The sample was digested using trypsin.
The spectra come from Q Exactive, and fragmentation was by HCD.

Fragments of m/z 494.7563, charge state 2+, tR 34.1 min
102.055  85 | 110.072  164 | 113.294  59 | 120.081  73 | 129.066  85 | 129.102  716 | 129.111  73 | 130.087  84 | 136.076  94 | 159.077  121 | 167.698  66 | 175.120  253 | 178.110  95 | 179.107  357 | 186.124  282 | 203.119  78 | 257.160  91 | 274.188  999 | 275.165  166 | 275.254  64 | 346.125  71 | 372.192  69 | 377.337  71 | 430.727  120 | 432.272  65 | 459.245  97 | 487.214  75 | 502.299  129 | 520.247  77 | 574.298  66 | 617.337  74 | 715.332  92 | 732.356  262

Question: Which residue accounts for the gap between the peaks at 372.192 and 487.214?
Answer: The difference is 115.022, which corresponds to aspartate (D), residue mass 115.027.

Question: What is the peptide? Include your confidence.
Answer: AGKDDIDVR
Chance of being right: 0.99

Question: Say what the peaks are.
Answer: b2 = 129.066; y1 = 175.120; internal-GK = 186.124; b3 = 257.160; y2 = 274.188; b4 = 372.192; y7++ = 430.727; y8++ = 459.245; b5 = 487.214; y4 = 502.299; y5 = 617.337; b7 = 715.332; y6 = 732.356

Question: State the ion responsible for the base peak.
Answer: The identity of the m/z 274.188 peak is y2: the last 2 residues (VR), charge 1+.